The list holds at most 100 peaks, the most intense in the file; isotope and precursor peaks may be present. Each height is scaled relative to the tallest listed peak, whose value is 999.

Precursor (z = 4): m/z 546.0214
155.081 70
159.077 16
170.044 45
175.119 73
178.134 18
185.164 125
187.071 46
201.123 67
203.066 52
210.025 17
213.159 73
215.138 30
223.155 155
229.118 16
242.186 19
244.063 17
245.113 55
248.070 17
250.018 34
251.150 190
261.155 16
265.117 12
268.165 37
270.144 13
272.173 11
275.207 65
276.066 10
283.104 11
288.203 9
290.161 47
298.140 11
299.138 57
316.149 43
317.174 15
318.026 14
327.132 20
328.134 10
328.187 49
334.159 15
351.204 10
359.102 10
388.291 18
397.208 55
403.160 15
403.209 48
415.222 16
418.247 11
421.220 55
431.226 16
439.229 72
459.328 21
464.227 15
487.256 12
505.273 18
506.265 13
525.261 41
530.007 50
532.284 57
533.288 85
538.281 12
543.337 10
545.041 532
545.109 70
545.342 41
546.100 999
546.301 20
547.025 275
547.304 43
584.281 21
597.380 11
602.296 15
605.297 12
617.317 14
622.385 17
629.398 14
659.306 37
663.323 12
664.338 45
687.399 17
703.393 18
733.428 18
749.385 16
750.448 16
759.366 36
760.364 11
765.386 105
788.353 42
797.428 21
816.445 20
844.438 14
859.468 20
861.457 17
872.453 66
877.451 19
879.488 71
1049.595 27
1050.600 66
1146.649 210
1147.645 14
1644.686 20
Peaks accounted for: y2 at 275.21, y3 at 388.29, y4 at 459.33, y5 at 622.39, y6 at 750.45, y7 at 879.49, y9 at 1049.60, y10 at 1146.65, b2 at 251.15, b4 at 439.23, b5 at 602.30, b6 at 659.31, b7 at 788.35, y6-NH3 at 733.43, b4-H2O at 421.22, b5-H2O at 584.28, a2 at 223.16, a7 at 760.36, int(PGL) at 268.17, int(PGLE) at 397.21, y10 iso1 at 1147.65
Matches:
1) HITSYGESC(cam)PGLEQYAIKK 99%
Modified residues: carbamidomethylation on C9
Chemical formula: C96H149N25O31S
Error: -0.3 ppm
Intensity explained: 22%
Bond coverage: 13 of 18
Order not fixed by the main ion series: H1-I2, T3-S4, S8-C9, G11-L12

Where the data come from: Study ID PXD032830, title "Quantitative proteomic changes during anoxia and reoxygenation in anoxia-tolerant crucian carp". Sample conditions: organism: Carassius carassius. The protease used was trypsin. Tandem mass spectra were obtained on Q Exactive.